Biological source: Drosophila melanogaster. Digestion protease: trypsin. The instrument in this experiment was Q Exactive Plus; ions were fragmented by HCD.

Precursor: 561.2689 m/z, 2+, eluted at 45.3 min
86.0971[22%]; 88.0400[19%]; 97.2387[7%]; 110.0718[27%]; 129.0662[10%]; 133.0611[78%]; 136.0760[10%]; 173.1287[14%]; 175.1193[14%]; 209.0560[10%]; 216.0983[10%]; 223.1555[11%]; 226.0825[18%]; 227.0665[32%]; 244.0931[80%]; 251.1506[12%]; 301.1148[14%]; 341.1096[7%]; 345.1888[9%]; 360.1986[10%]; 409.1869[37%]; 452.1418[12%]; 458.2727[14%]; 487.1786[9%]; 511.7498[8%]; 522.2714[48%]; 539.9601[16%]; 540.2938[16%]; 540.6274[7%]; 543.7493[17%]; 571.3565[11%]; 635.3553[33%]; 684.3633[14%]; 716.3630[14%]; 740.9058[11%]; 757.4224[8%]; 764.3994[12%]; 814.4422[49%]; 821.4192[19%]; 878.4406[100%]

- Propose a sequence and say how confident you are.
  DQGGEILSM[Oxidation]R (prob. 99%)

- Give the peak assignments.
  * 86.0971 = immonium L/I
* 88.0400 = a1
* 175.1193 = y1
* 216.0983 = a2
* 226.0825 = b2-H2O
* 227.0665 = b2-NH3
* 244.0931 = b2
* 301.1148 = b3
* 341.1096 = b4-NH3
* 345.1888 = y3-CH4SO
* 409.1869 = y3
* 458.2727 = y4-CH4SO
* 487.1786 = b5
* 522.2714 = y4
* 571.3565 = y5-CH4SO
* 635.3553 = y5
* 757.4224 = y7-CH4SO
* 764.3994 = y6
* 814.4422 = y8-CH4SO
* 821.4192 = y7
* 878.4406 = y8

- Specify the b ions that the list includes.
  b2, b3 and b5.

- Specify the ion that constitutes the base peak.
  The ion at m/z 878.4406 is y8, corresponding to the last 8 residues (GGEILSMR), charge 1+.